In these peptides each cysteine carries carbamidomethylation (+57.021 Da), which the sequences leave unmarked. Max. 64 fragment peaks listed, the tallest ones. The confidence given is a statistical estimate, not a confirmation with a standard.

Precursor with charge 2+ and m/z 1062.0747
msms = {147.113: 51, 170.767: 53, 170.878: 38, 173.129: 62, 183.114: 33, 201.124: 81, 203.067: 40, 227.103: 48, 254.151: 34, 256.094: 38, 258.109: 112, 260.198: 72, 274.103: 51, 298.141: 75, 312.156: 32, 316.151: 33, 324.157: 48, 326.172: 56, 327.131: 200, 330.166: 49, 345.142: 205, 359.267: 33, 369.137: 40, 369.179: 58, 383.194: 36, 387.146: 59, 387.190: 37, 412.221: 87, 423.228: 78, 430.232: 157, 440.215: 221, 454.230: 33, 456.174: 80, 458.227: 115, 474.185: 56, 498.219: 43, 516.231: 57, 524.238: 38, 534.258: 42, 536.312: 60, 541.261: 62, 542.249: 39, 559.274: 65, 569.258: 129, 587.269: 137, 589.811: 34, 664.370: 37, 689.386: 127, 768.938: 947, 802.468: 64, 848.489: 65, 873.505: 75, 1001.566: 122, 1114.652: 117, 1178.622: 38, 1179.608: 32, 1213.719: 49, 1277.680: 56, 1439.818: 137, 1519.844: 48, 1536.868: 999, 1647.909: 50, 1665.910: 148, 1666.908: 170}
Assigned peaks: 147.113 is y_1; 260.198 is y_2; 359.267 is y_3; 689.386 is y_6; 802.468 is y_7; 873.505 is y_8; 1001.566 is y_9; 1114.652 is y_10; 1213.719 is y_11; 1439.818 is y_13; 1536.868 is y_14; 768.938 is y_14(2+); 1665.910 is y_15; 258.109 is b_3; 345.142 is b_4; 458.227 is b_5; 587.269 is b_6; 1519.844 is y_14-17; 1647.909 is y_15-18; 327.131 is b_4-18; 440.215 is b_5-18; 569.258 is b_6-18; 430.232 is a_5; 559.274 is a_6; 173.129 is internal SI-28; 183.114 is internal SI-18; 201.124 is internal SI; 203.067 is internal DS; 227.103 is internal EP; 256.094 is internal ADS-18; 274.103 is internal ADS; 298.141 is internal DSI-18; 312.156 is internal SIE-18; 316.151 is internal DSI; 324.157 is internal EPP; 326.172 is internal PEV; 330.166 is internal SIE; 387.190 is internal ADSI; 423.228 is internal PPEV; 536.312 is internal PPEVI; 664.370 is internal PPEVIQ; 1666.908 is y_15 iso1
Leading candidate: AADSIEPPEVIQAISNEVLK
Confidence: confident
PTMs: none
Matched intensity: 83%
Source protein: protein disulfide-isomerase (NEMVEDRAFT_v1g117546, A7SGL1)
Residues: 257-276
Organism: Nematostella vectensis
Observed mass: 2122.135 Da

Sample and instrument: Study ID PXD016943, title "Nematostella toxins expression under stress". Organism(s): Nematostella vectensis. Proteolysis was carried out with trypsin. The spectra come from Q Exactive, and fragmentation was by HCD.